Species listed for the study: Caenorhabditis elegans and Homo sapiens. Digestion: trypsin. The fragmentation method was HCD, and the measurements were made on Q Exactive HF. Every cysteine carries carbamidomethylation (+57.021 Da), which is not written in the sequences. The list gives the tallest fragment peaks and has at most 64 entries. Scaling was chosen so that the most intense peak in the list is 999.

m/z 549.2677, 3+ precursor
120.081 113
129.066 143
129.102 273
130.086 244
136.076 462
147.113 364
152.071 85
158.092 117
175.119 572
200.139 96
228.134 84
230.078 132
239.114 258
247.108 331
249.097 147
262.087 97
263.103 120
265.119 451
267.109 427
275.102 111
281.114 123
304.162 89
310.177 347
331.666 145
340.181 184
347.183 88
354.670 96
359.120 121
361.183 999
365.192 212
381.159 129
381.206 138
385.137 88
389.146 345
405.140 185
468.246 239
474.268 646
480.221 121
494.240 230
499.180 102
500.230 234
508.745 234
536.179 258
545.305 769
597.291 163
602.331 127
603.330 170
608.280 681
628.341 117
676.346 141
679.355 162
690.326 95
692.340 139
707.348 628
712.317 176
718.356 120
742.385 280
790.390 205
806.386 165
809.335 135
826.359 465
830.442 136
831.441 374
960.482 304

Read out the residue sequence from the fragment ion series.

Taking the precursor at m/z 549.2677 with its charge of 3+, we get a neutral mass of 1644.781 Da.

y series, reading in from the C-terminus, initial value water plus a proton (19.018):
y1 147.113: +128.095 = K
y2 310.177: +163.064 = Y
y4 468.246: +158.069 = possibly A + S, or G + T
y5 597.291: +129.045 = E
y6 712.317: +115.026 = D
y7 826.359: +114.042 = N
How far from the last y ion to MH+? 819.43 = an open gap

b series, read from the N-terminus, starting from a proton (1.007):
b2 228.134: +227.127 = possibly A + R, or L/I + N, or Q + V
b3 365.192: +137.058 = H
b4 494.240: +129.048 = E
b5 608.280: +114.040 = N
b6 707.348: +99.068 = V

b 707.348 plus y 826.359 differs from the neutral mass plus two protons by 113.09 = L/I

Result: [227.127 Da]HENVLNDE[158.069 Da]YK, incomplete where a mass is shown. L = Leu or Ile.

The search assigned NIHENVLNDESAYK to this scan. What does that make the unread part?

227.127: NI, 227.127 by calculation
158.069: SA, 158.069 by calculation
Peptide mass: 1644.774 Da (calculated).

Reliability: almost certain, 99%
Annotation: y1-H2O (129.10), y1-NH3 (130.09), immonium Y (136.08), y1 (147.11), a2 (200.14), b2 (228.13), y2 (310.18), b3-H2O (347.18), internal-NDE (359.12), b3 (365.19), y4 (468.25), internal-HENV (480.22), b4 (494.24), y5 (597.29), b5 (608.28), a6 (679.36), b6-NH3 (690.33), b6 (707.35), y6 (712.32), y7-NH3 (809.34), y7 (826.36)